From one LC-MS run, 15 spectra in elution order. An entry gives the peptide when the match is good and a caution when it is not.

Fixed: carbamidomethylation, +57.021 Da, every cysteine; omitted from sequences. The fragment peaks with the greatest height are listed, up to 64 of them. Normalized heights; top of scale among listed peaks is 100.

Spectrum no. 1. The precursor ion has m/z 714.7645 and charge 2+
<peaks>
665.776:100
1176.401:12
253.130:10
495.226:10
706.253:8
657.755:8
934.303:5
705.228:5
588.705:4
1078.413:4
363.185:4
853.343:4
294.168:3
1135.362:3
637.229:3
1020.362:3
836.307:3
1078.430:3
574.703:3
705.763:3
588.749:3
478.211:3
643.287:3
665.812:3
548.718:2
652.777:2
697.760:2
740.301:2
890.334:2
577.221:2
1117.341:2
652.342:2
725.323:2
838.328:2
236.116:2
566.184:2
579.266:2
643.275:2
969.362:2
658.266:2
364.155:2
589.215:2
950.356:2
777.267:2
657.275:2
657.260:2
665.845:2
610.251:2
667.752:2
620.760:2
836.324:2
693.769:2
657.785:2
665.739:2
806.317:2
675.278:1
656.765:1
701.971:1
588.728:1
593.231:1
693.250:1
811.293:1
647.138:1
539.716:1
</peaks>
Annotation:
  253.130 y2+ +PH
  495.226 y5+ +GGQ
  610.251 y6+ +D
  853.343 y8+ +EN
  1135.362 y10+ +S[Phospho]D
  294.168 b2+ +RH
  705.228 b5+ +S[Phospho]DE
  934.303 b7+ +ND
  1176.401 b10+ +GGQ
  588.705 b10++
  637.229 b11++ +P
  364.155 y3-NH3+
  593.231 y6-NH3+
  836.307 y8-NH3+
  1117.341 y10-H2O+
  363.185 b3-H3PO4+
  478.211 b4-H3PO4+
  836.324 b7-H3PO4+
  950.356 b9-H3PO4+
  1078.430 b10-H3PO4+
  539.716 b10-H3PO4++
  665.776 prec-H3PO4++
  705.763 prec-H2O++
  706.253 prec-NH3++
Putative peptide: RHS[Phospho]DENDGGQPH, probability 99%
Precursor mass error: -5.0 ppm
Bonds covered: 7 of 11
Protein: Nuclear cap-binding protein subunit 1 (NCBP1, Q09161)

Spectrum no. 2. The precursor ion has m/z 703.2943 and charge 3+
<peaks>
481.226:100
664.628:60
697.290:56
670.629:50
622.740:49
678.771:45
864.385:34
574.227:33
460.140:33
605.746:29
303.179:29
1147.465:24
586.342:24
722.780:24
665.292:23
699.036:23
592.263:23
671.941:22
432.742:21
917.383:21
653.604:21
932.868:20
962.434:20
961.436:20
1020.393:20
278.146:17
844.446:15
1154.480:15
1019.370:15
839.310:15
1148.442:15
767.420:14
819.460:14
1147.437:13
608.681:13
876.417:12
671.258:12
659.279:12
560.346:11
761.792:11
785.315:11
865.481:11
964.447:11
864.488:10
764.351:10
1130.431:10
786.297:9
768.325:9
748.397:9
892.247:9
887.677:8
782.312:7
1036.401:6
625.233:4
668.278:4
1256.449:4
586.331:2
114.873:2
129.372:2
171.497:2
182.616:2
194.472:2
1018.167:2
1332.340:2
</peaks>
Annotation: none made
Putative peptide: unassigned

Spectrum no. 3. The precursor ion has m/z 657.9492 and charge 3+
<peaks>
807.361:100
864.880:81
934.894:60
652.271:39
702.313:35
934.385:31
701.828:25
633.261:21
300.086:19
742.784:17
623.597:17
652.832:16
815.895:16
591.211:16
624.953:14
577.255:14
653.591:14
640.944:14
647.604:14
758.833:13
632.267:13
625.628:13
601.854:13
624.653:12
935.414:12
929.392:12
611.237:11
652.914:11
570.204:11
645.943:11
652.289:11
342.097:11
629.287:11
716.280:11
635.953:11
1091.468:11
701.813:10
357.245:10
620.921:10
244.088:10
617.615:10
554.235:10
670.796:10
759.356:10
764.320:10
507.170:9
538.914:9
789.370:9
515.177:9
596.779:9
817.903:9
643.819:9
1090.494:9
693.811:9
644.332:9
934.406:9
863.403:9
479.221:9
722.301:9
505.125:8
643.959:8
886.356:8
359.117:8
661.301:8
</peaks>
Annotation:
  357.245 y3+ +PLK
  1090.494 y10+
  701.828 y13++ +PNT
  758.833 y14++ +N
  807.361 y15++ +P
  864.880 y16++ +D
  929.392 y17++ +E
  244.088 b2+ +NE
  359.117 b3+ +D
  570.204 b5+ +PN
  935.414 y9-H2O+
  652.832 y13-H3PO4++
  815.895 y16-H3PO4++
  342.097 b3-NH3+
  652.271 prec-NH3+++
  661.301 internal-PNPNTH
Putative peptide: NEDPNPNTHSSGPS[Phospho]TPLK, probability 30% / NEDPNPNTHSS[Phospho]GPSTPLK, probability 25% / NEDPNPNTHSSGPST[Phospho]PLK, probability 25% / NEDPNPNTHS[Phospho]SGPSTPLK, probability 10%
Protein: C2 domain-containing protein 5 (C2CD5, Q86YS7)

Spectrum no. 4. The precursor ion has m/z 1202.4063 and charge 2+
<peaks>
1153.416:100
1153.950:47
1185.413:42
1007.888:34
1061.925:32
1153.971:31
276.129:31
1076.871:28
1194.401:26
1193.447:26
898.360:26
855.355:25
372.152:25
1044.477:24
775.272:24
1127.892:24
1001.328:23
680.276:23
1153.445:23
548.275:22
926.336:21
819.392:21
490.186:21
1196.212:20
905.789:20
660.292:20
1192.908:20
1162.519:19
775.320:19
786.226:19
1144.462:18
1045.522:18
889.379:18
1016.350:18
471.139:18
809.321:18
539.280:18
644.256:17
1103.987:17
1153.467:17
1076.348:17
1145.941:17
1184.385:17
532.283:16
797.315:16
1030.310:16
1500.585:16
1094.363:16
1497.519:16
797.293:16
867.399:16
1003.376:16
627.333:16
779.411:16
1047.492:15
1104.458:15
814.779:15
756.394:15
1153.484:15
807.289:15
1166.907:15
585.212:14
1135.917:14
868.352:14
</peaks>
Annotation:
  797.293 y7+
  926.336 y8+ +E
  1166.907 y20++
  276.129 b3+ +AFG
  680.276 b7+
  809.321 b8+ +E
  1497.519 y13-H3PO4+
  1153.416 prec-H3PO4++
Putative peptide: AFGESSTES[Phospho]DEEEEEGCGHTH, probability 55% / none of these, probability 45%

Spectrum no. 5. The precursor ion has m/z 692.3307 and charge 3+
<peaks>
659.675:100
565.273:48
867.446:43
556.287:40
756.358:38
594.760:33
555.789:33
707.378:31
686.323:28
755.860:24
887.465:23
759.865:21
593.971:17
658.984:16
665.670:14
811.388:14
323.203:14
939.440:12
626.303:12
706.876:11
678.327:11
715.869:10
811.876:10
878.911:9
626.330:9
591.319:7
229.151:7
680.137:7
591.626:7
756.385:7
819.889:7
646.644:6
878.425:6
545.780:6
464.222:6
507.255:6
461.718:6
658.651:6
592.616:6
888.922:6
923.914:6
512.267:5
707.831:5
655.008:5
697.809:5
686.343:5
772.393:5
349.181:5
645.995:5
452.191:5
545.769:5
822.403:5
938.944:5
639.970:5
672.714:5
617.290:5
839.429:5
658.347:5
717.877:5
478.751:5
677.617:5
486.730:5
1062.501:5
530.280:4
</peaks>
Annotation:
  229.151 y2+ +PL
  867.446 y8+
  594.760 y11++ +PGS[Phospho]
  755.860 y14++ +PPK
  819.889 y15++ +Q
  592.616 y16+++ +H
  938.944 y17++ +T
  658.651 y18+++ +P
  565.273 b5+
  887.465 b8+ +PPK
  759.865 b14++
  923.914 b17++ +PAC
  545.780 y11-H3PO4++
  658.347 y13-H3PO4++
  706.876 y14-H3PO4++
  811.388 y15-NH3++
  839.429 y16-H3PO4++
  512.267 b10-H2O++
  555.789 b11-H3PO4++
  659.675 prec-H3PO4+++
  686.323 prec-H2O+++
  323.203 internal-PPK
  464.222 internal-PTHQ
  556.287 b11-H3PO4++ isotope
  756.358 y14++ isotope
Putative peptide: TPTHQPPKPGS[Phospho]PGRPACPL, probability 99%
Precursor mass error: -5.6 ppm
Bonds covered: 9 of 18
Protein: Coiled-coil domain-containing protein 97 (CCDC97, Q96F63)

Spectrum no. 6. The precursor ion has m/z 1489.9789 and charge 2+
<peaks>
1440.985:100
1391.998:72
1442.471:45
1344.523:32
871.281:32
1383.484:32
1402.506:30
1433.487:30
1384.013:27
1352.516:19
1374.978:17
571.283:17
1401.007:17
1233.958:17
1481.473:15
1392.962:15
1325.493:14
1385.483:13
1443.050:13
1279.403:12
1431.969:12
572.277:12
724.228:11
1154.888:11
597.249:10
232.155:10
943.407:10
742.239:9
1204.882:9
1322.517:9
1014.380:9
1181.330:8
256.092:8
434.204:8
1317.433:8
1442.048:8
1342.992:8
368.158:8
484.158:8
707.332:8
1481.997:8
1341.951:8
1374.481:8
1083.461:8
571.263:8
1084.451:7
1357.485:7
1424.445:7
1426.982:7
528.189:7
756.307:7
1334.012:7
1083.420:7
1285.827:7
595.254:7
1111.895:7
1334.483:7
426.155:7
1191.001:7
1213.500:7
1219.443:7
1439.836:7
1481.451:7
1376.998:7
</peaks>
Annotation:
  571.283 y4+
  1083.461 y9+
  1111.895 y18-H3PO4++
  1279.403 y20-NH3++
  742.239 b7-H3PO4+
  871.281 b8-H3PO4+
  1440.985 prec-H3PO4++
  1481.473 prec-NH3++
Putative peptide: AFGESS[Phospho]T[Phospho]ES[Phospho]DEEEEEGCGHTHCVR, probability 25% / AFGES[Phospho]ST[Phospho]ES[Phospho]DEEEEEGCGHTHCVR, probability 15% / AFGES[Phospho]S[Phospho]TES[Phospho]DEEEEEGCGHTHCVR, probability 5% / none of these, probability 55%

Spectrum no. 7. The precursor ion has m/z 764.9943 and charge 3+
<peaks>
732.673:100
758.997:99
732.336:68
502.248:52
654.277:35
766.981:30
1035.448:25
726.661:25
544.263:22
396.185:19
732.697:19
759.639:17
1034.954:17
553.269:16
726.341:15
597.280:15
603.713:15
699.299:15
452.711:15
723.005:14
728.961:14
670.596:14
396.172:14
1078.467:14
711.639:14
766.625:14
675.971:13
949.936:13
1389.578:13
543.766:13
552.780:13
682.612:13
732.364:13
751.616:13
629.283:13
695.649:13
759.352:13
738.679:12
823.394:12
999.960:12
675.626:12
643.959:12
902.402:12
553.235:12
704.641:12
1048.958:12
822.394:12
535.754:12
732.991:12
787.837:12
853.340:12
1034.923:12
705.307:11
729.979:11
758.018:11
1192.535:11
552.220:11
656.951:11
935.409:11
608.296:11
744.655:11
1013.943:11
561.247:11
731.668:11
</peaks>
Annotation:
  552.220 y5+
  1389.578 y12+
  1034.954 y18++
  1078.467 y19++ +S
  654.277 b6+
  396.172 b7++ +H
  452.711 b8++ +L
  502.248 b9++ +V
  552.780 b10++ +T
  1192.535 y11-H3PO4+
  543.766 b10-H2O++
  544.263 b10-NH3++
  608.296 b11-NH3++
  822.394 b15-H3PO4++
  732.336 prec-H3PO4+++
  758.997 prec-H2O+++
  732.673 prec-H3PO4+++ isotope
  1035.448 y18++ isotope
Putative peptide: HSSDINHLVTQGRES[Phospho]PEGSY, probability 40% / HSSDINHLVT[Phospho]QGRESPEGSY, probability 15% / HSSDINHLVTQGRESPEGSY[Phospho], probability 10% / none of these, probability 35%

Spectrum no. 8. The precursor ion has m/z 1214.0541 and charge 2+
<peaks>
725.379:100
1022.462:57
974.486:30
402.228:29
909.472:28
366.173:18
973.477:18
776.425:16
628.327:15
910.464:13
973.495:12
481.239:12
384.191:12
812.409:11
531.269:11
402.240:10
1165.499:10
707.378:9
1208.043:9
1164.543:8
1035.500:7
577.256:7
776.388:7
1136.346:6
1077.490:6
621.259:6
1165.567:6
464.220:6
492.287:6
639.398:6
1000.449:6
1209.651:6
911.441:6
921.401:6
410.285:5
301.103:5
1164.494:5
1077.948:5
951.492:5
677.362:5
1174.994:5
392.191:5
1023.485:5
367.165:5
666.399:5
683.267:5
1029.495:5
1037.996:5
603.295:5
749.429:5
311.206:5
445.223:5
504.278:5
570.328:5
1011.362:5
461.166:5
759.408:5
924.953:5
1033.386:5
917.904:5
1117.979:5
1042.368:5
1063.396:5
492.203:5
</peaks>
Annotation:
  402.240 y4+
  531.269 y5+ +E
  628.327 y6+ +P
  725.379 y7+ +P
  812.409 y8+ +S
  909.472 y9+ +P
  1022.462 y20++
  384.191 b4+
  481.239 b5+ +P
  677.362 b7+ +PV
  776.425 b8+ +V
  1165.567 b12+
  707.378 y7-H2O+
  1035.500 y11-H3PO4+
  1164.543 y12-H3PO4+
  924.953 y19-H3PO4++
  973.477 y20-H3PO4++
  1077.490 y21-H2O++
  366.173 b4-H2O+
  367.165 b4-NH3+
  464.220 b5-NH3+
  759.408 b8-NH3+
Putative peptide: GPTQPPVVSSTNEGS[Phospho]PSPPEPTGK, probability 95%
Precursor mass error: -2.7 ppm
Bonds covered: 11 of 23
Protein: Transforming growth factor beta-1-induced transcript 1 protein (TGFB1I1, O43294)

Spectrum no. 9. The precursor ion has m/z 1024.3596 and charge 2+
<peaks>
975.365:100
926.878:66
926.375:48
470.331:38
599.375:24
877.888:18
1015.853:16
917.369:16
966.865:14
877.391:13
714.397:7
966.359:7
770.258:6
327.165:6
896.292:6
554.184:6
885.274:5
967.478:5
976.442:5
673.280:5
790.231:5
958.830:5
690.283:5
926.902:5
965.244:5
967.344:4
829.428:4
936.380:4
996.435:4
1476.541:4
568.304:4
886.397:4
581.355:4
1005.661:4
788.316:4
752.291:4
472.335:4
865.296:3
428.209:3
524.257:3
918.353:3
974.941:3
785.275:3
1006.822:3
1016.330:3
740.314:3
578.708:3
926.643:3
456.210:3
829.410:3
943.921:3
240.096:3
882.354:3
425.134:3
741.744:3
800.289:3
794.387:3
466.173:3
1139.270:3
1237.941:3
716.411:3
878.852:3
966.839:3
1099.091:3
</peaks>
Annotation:
  470.331 y4+
  599.375 y5+ +E
  714.397 y6+ +D
  829.428 y7+ +D
  996.435 y8+ +S[Phospho]
  554.184 b4+
  770.258 b6+ +SE
  885.274 b7+ +D
  327.165 b3-H3PO4+
  456.210 b4-H3PO4+
  975.365 prec-H3PO4++
  1015.853 prec-NH3++
Putative peptide: KES[Phospho]ESEDS[Phospho]S[Phospho]DDEPLIK, probability 65% / KES[Phospho]ES[Phospho]EDSS[Phospho]DDEPLIK, probability 5% / none of these, probability 30%

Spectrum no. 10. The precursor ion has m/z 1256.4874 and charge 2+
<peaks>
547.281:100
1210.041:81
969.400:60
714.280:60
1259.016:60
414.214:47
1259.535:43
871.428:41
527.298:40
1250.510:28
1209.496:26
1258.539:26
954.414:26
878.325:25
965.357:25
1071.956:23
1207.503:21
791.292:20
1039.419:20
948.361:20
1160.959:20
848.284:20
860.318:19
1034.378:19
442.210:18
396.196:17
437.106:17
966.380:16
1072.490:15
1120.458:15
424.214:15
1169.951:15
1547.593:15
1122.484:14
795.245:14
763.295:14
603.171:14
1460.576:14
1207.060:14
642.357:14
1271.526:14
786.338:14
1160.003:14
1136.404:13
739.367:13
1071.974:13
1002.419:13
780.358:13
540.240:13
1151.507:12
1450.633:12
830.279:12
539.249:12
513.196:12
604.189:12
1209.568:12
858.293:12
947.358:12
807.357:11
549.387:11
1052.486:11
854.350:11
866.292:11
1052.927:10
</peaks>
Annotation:
  547.281 y5+
  714.280 y6+ +S[Phospho]
  969.400 y9+ +PSA
  1136.404 y10+ +S[Phospho]
  1460.576 y13+ +PNL
  795.245 b8+
  866.292 b9+ +A
  965.357 b10+ +V
  871.428 y9-H3PO4+
  1151.507 y11-H3PO4+
  1120.458 y22-H3PO4++
  513.196 b6-H3PO4+
  848.284 b9-H2O+
  954.414 b11-H3PO4+
  1034.378 b11-H2O+
  1207.503 prec-H3PO4++
  437.106 internal-PGDS[Phospho]
Putative peptide: SSPGDS[Phospho]PSAVSPNLS[Phospho]PSAS[Phospho]PTSSR, probability 75% / SS[Phospho]PGDSPSAVSPNLS[Phospho]PSAS[Phospho]PTSSR, probability 15% / SSPGDSPS[Phospho]AVSPNLS[Phospho]PSAS[Phospho]PTSSR, probability 5%
Protein: Inositol 1,4,5-triphosphate receptor associated 1 (IRAG1, Q9Y6F6)

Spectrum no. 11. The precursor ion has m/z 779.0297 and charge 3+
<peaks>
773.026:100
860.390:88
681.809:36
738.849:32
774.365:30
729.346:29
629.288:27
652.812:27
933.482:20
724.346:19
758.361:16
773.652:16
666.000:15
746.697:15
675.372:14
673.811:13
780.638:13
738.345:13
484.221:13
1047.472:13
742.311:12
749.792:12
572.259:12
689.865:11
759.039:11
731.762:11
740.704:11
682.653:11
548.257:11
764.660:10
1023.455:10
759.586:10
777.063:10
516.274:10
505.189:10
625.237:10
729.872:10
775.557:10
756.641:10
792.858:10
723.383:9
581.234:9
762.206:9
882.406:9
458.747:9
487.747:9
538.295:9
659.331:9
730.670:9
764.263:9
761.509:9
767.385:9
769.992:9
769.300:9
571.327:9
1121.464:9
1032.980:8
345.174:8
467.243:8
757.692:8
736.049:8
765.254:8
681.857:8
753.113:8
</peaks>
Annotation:
  548.257 y4+
  860.390 y7+ +PSQ
  652.812 y11++
  792.858 y13++ +S[Phospho]L
  681.809 b11++
  738.345 b12++ +L
  933.482 b8-H3PO4+
  467.243 b8-H3PO4++
  629.288 b10-H2O++
  729.346 b12-H2O++
  1023.455 b17-H2O++
  773.026 prec-H2O+++
Putative peptide: ELTNRHS[Phospho]LPFSLPSQM[Oxidation]EPR, probability 40% / ELT[Phospho]NRHSLPFSLPSQM[Oxidation]EPR, probability 10% / none of these, probability 50%

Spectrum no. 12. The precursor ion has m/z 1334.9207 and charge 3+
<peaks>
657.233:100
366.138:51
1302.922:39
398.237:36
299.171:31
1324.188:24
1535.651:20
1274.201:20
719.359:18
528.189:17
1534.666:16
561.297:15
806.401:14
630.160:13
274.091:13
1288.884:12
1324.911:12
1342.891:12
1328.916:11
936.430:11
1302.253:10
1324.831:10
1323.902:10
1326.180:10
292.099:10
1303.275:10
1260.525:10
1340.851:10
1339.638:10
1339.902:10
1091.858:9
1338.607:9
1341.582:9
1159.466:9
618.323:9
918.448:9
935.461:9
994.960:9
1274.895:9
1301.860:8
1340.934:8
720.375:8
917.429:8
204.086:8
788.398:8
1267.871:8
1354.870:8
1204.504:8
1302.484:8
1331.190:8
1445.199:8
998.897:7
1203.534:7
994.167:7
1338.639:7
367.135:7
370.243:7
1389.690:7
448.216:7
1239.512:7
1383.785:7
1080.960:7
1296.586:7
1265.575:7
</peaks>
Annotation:
  630.160 y5+
  998.897 y17++
  1534.666 y27++
  299.171 b3+ +AIN
  398.237 b4+ +V
  561.297 b5+ +Y
  618.323 b6+ +G
  719.359 b7+ +T
  806.401 b8+ +S
  935.461 b9+ +E
  1338.639 b25++
  788.398 b8-H2O+
  917.429 b9-H2O+
  1265.575 b24-NH3++
  370.243 a4+
  1302.253 prec-H3PO4+++
  1328.916 prec-H2O+++
Putative peptide: AINVYGTSEPSQESELTTVGEKPEEPKDEVEVS[Phospho]DDD, probability 85% / none of these, probability 15%
Precursor mass error: +2.2 ppm
Bonds covered: 10 of 35
Protein: Myosin light chain kinase, smooth muscle (MYLK, Q15746)

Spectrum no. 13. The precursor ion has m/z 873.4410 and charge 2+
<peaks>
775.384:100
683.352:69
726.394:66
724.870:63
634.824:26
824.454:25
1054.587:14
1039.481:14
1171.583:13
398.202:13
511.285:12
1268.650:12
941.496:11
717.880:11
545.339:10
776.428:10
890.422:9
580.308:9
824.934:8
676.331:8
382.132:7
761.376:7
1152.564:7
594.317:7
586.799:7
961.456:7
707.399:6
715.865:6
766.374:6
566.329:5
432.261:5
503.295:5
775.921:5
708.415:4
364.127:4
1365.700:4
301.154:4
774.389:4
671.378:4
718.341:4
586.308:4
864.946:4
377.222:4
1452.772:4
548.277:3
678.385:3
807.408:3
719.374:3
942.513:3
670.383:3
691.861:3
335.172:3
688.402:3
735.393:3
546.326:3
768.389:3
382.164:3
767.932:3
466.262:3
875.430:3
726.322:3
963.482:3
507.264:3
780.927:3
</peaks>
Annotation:
  432.261 y4+
  545.339 y5+ +I
  1039.481 y9+
  1152.564 y10+ +L
  676.331 y12++ +AQ
  775.384 y14++ +PT
  824.934 y15++ +V
  466.262 b5+
  594.317 b6+ +Q
  707.399 b7+ +L
  941.496 y9-H3PO4+
  1054.587 y10-H3PO4+
  718.341 y13-NH3++
  726.394 y14-H3PO4++
  766.374 y14-H2O++
  775.921 y15-H3PO4++
  377.222 b4-H2O+
  776.428 b8-H3PO4+
  566.329 a6+
  824.454 prec-H3PO4++
  864.946 prec-NH3++
  398.202 internal-PTAQ
  511.285 internal-PTAQL
Putative peptide: PVPTAQLS[Phospho]PTEISAVR, probability 95%
Precursor mass error: -4.9 ppm
Bonds covered: 8 of 15
Protein: Nucleolar protein 4-like (NOL4L, Q96MY1)

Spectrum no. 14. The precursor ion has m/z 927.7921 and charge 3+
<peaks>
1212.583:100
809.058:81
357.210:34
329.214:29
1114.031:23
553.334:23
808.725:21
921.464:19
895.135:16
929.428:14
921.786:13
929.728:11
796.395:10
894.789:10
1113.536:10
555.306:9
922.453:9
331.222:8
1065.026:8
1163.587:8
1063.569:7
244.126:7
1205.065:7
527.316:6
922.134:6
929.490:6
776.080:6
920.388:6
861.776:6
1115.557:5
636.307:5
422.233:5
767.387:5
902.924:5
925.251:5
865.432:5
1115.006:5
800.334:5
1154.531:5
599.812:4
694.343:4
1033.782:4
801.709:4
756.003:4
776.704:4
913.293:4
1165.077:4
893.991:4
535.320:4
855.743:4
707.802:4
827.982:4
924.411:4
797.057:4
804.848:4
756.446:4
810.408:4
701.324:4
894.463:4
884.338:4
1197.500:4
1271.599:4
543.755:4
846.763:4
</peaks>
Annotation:
  543.755 y9++
  1271.599 y11+ +GK
  636.307 y11++
  1065.026 y18++
  1113.536 y19++ +P
  1212.583 y21++ +PT
  244.126 b3+ +VSG
  357.210 b4+ +L
  555.306 b6+ +PT
  767.387 b8+ +PD
  1163.587 y21-H3PO4++
  1063.569 b20-H2O++
  1205.065 b22-NH3++
  329.214 a4+
  527.316 a6+
  894.789 prec-H3PO4+++
  921.464 prec-H2O+++
  921.786 prec-NH3+++
  1114.031 y19++ isotope
Putative peptide: VSGLPTPDLSWQLDGKPVRPDS[Phospho]AHK with an M+1 precursor, probability 80% / none of these, probability 20%

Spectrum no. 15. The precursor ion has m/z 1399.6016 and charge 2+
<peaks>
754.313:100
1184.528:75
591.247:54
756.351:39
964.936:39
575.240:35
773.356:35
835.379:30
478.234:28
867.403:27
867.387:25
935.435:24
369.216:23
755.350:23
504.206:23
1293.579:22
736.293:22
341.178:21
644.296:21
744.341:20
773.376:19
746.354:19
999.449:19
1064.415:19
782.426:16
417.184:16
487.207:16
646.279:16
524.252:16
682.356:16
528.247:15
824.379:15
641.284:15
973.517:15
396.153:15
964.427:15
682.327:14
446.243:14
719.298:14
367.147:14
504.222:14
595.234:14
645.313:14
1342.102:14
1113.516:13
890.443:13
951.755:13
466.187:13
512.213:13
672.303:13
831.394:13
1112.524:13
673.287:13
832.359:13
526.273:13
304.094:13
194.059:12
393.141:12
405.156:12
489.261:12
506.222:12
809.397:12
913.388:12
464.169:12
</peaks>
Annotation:
  417.184 y3+ +NFH
  504.222 y4+ +S
  591.247 y5+ +S
  754.313 y6+ +Y
  867.403 y7+ +I
  1184.528 y10+ +PGY
  964.427 y17++
  393.141 b4+
  506.222 b5+ +I
  736.293 y6-H2O+
  304.094 b3-H2O+
  575.240 b6-H3PO4+
  672.303 b7-H3PO4+
  773.356 b8-H3PO4+
  999.449 b10-H3PO4+
  1112.524 b11-H3PO4+
  405.156 internal-SSET
Putative peptide: M[Oxidation]SSAIS[Phospho]PTPEISSETPGYIYSSNFH, probability 70% / M[Oxidation]SSAISPTPEISSET[Phospho]PGYIYSSNFH, probability 10% / M[Oxidation]SSAISPT[Phospho]PEISSETPGYIYSSNFH, probability 10% / M[Oxidation]SSAISPTPEISS[Phospho]ETPGYIYSSNFH, probability 5%
Protein: Isoform 4 of Sorbin and SH3 domain-containing protein 1 (SORBS1, Q9BX66-4)

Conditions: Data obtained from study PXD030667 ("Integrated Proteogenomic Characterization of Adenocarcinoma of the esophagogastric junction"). Sampled organism(s): Homo sapiens. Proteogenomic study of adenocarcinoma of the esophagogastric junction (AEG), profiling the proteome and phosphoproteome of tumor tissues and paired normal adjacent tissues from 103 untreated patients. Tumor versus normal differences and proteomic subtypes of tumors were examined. Protease used: trypsin. Tandem mass spectra were obtained on autoflex.